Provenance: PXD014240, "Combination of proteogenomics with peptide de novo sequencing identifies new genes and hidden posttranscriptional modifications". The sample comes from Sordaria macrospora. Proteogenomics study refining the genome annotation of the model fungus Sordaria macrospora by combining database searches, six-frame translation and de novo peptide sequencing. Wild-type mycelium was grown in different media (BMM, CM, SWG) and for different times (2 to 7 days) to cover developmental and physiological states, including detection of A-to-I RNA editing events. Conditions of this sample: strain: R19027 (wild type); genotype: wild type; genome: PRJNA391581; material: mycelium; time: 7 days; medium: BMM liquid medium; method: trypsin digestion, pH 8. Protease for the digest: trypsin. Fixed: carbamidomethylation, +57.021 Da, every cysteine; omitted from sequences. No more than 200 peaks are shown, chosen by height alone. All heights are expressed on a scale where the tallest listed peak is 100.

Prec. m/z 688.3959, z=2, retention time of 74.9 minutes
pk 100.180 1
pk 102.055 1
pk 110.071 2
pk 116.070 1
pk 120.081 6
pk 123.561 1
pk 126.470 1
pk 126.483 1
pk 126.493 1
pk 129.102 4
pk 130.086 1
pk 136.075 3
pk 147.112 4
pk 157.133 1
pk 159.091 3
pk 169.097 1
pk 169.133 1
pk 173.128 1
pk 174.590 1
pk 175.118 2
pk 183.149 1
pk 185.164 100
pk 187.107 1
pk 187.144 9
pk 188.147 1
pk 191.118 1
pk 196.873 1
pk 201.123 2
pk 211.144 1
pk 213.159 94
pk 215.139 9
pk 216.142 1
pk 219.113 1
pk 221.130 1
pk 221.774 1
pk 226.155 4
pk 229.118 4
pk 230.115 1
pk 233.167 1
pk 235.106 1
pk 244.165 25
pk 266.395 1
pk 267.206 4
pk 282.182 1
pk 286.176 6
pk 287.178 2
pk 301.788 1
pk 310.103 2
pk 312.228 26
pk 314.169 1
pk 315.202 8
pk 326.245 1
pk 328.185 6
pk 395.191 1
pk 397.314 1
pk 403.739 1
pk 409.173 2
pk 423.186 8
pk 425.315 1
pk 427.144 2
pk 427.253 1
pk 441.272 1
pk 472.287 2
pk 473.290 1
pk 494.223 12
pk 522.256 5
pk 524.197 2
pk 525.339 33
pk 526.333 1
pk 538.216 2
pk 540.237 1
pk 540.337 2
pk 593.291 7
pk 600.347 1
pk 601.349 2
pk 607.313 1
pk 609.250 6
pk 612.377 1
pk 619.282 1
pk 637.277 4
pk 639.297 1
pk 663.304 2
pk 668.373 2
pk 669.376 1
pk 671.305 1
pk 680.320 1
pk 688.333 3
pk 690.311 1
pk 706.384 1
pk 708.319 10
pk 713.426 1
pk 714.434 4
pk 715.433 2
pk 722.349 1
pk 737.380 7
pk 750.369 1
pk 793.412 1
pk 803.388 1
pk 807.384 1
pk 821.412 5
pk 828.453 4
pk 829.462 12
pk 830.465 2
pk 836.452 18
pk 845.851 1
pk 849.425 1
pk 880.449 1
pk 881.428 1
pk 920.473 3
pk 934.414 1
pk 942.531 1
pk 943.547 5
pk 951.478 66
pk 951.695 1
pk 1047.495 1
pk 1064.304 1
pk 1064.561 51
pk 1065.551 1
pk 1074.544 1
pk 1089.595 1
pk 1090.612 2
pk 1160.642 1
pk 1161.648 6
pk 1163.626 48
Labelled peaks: 129.102 y1-H2O+, 130.086 y1-NH3+, 147.112 y1+, 169.097 internal-AP, 183.149 internal-PL-CO, 185.164 a2+, 201.123 internal-ID-CO, 211.144 internal-PL, 213.159 b2+, 226.155 y2-H2O+, 229.118 internal-ID, 244.165 y2+, 282.182 internal-PLA, 310.103 internal-N(-nh3)DP, 312.228 b3+, 315.202 y3+, 326.245 internal-IVI, 328.185 internal-VID, 397.314 a4+, 409.173 internal-VN(-nh3)DP, 423.186 internal-N(-nh3)DPL, 425.315 b4+, 427.144 internal-DVN(-nh3)D, 427.253 internal-VIDV, 441.272 internal-IVID, 525.339 y5+, 540.337 b5+, 737.380 y7+, 836.452 y8+, 951.478 y9+, 1064.561 y10+, 1163.626 y11+
Best candidate: VIVIDVN(-nh3)DPLAPK (0.75)
Neutral mass: 1374.777 Da